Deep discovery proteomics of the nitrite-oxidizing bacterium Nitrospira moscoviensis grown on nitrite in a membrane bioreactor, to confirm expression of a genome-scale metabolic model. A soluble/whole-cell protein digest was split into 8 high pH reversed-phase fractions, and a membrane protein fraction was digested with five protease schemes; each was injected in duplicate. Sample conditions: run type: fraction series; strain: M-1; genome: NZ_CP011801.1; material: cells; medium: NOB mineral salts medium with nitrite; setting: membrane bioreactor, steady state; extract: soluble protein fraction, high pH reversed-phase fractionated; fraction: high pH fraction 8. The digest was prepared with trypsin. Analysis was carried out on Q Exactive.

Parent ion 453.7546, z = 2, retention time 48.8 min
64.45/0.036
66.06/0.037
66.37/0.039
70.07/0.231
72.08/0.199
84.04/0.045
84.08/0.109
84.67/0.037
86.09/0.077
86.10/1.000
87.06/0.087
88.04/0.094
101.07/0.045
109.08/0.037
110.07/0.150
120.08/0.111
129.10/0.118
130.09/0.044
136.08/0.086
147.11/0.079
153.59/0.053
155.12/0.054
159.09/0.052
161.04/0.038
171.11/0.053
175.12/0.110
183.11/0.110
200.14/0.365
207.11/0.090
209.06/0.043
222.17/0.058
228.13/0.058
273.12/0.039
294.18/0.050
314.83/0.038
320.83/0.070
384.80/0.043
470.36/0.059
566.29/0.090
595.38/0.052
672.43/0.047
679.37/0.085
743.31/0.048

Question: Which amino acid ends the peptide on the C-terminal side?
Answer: K, lysine.

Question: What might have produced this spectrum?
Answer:
- NLLSNAFK (secure)

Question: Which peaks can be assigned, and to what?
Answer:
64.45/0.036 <unassigned>
66.06/0.037 <unassigned>
66.37/0.039 <unassigned>
70.07/0.231 <unassigned>
72.08/0.199 <unassigned>
84.04/0.045 <unassigned>
84.08/0.109 <imm K-17>
84.67/0.037 <unassigned>
86.09/0.077 <unassigned>
86.10/1.000 <imm L/I>
87.06/0.087 <a1>
88.04/0.094 <unassigned>
101.07/0.045 <unassigned>
109.08/0.037 <unassigned>
110.07/0.150 <unassigned>
120.08/0.111 <imm F>
129.10/0.118 <y1-18>
130.09/0.044 <y1-17>
136.08/0.086 <unassigned>
147.11/0.079 <y1>
153.59/0.053 <unassigned>
155.12/0.054 <unassigned>
159.09/0.052 <unassigned>
161.04/0.038 <unassigned>
171.11/0.053 <unassigned>
175.12/0.110 <unassigned>
183.11/0.110 <unassigned>
200.14/0.365 <a2>
207.11/0.090 <unassigned>
209.06/0.043 <unassigned>
222.17/0.058 <unassigned>
228.13/0.058 <b2>
273.12/0.039 <internal SNA>
294.18/0.050 <y2>
314.83/0.038 <unassigned>
320.83/0.070 <unassigned>
384.80/0.043 <unassigned>
470.36/0.059 <unassigned>
566.29/0.090 <y5>
595.38/0.052 <unassigned>
672.43/0.047 <unassigned>
679.37/0.085 <y6>
743.31/0.048 <unassigned>

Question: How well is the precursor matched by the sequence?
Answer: The calculated value is m/z 453.7558, and the resulting error is -2.7 ppm.

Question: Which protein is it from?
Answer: histidine kinase (NITMOv2_2703, A0A0K2GE31), residues 1551 to 1558 (shared; other genes: 2).

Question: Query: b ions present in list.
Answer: b2.